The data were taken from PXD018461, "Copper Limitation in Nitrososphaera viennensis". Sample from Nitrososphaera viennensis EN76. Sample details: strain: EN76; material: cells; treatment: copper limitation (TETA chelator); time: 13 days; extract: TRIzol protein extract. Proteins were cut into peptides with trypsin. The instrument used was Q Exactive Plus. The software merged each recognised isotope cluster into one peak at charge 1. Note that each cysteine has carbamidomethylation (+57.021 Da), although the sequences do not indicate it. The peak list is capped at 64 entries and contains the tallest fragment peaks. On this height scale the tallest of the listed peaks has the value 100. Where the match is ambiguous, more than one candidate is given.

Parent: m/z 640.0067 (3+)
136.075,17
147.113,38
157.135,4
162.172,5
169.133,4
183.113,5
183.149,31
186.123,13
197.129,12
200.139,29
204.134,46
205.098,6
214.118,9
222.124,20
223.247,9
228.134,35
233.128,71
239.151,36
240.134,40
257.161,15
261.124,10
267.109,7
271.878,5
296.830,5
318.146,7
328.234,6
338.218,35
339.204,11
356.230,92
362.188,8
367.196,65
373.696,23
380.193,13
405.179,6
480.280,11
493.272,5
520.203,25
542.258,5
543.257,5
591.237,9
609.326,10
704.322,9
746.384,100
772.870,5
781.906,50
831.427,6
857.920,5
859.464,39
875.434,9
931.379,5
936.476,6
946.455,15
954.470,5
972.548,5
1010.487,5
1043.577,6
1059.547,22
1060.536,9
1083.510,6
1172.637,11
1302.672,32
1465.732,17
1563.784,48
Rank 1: KQVPYGSDALIHEIYGK [99%]
Precursor mass error: -0.7 ppm | Share of listed intensity explained: 82% | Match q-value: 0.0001 | Protein match: Putative transcriptional regulator (NVIE_011100, A0A060HFE0) | Residues: 149-165 | Protein's organism: Nitrososphaera viennensis | Precursor neutral mass: 1916.998 Da | Order not shown by the fragments: K1-Q2, G6-D8
What each peak is: imm(Y) = 136.075; y1 = 147.113; VP-CO internal = 169.133; y2-H2O = 186.123; VP internal = 197.129; QV-CO internal = 200.139; y2 = 204.134; QV internal = 228.134; PY-CO internal = 233.128; b2-H2O = 239.151; b2-NH3 = 240.134; b2 = 257.161; PY internal = 261.124; HE internal = 267.109; PYG internal = 318.146; a3 = 328.234; b3-H2O = 338.218; b3-NH3 = 339.204; b3 = 356.230; y3 = 367.196; y6++ = 373.696; IHE internal = 380.193; PYGS internal = 405.179; y4 = 480.280; PYGSD internal = 520.203; HEIY internal = 543.257; PYGSDA internal = 591.237; y5 = 609.326; y6 = 746.384; y14++ = 781.906; y15++ = 831.427; y7 = 859.464; b8 = 875.434; b9 = 946.455; y8 = 972.548; y9 = 1043.577; b10 = 1059.547; b11 = 1172.637; y12 = 1302.672; y13 = 1465.732